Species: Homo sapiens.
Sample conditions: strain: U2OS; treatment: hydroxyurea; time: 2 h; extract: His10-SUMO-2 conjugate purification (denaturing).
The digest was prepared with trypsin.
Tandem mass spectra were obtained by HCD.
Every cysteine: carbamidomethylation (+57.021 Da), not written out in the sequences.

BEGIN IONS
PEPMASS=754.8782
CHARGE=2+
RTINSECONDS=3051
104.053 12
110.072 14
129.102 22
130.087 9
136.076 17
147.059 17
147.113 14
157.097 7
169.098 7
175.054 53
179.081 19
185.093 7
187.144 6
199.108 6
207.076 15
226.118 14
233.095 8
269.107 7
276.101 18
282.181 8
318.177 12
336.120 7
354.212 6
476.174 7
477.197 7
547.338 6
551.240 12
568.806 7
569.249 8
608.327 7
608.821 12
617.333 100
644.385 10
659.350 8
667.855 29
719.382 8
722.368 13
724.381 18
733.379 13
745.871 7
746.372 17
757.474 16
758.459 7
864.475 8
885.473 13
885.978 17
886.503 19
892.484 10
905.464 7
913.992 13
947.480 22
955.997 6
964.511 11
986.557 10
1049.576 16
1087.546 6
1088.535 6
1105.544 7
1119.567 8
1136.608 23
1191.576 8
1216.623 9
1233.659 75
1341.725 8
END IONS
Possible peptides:
1. [Carbamyl]-MTPSYEIRAVGNK [firm]
Modified residues: carbamylation on the N-terminus
Source protein: ATP-dependent RNA helicase A (DHX9, Q08211)
Location: 17-29
Species: Homo sapiens
Observed mass: 1507.742 Da
Identified fragments: {"104.053": "immonium M", "129.102": "y1-H2O", "130.087": "y1-NH3", "136.076": "immonium Y", "147.059": "a1", "147.113": "y1", "157.097": "internal-VG", "175.054": "b1", "185.093": "internal-PS", "199.108": "internal-TP", "276.101": "b2", "318.177": "y3", "477.197": "internal-PSYE", "568.806": "y10++", "608.327": "y11-H2O++", "608.821": "y11-NH3++", "617.333": "y11++", "644.385": "y6", "659.350": "y12-NH3++", "667.855": "y12++", "745.871": "prec-H2O++", "746.372": "prec-NH3++", "757.474": "y7", "886.503": "y8", "1049.576": "y9", "1136.608": "y10", "1191.576": "b10", "1216.623": "y11-NH3", "1233.659": "y11"}